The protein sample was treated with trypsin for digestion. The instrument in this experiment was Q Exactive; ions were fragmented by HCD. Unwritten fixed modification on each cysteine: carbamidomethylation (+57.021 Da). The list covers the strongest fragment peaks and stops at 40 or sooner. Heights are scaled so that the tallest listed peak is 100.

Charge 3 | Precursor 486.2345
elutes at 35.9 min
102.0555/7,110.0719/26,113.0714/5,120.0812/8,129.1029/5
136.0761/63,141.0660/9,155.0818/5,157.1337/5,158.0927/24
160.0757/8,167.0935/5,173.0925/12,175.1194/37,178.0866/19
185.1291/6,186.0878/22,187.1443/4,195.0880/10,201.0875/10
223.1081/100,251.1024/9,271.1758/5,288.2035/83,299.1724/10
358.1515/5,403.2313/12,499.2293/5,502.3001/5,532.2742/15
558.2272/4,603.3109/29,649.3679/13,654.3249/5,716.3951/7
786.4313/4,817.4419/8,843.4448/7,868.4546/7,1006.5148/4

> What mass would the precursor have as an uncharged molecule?
A neutral mass of 1455.682 Da follows from (m/z − 1.00728) × 3.

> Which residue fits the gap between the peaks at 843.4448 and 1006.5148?
The match is tyrosine (Y): gap 163.0700, residue mass 163.0633.

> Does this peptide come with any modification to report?
No.

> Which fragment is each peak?
175.1194 y1 +R, 288.2035 y2 +I, 403.2313 y3 +D, 502.3001 y4 +V, 649.3679 y5 +F, 786.4313 y6 +H, 843.4448 y7 +G, 1006.5148 y8 +Y, 251.1024 b2 +SY, 158.0927 y1-NH3, 271.1758 y2-NH3, 223.1081 a2, 167.0935 int. GH-CO, 173.0925 int. AE-CO, 195.0880 int. GH, 201.0875 int. AE, 358.1515 int. YGH, 499.2293 int. HFVD, 102.0555 E immonium, 110.0719 H immonium, 120.0812 F immonium, 136.0761 Y immonium

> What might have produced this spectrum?
  SYAEYGHFVDIR, probability 99%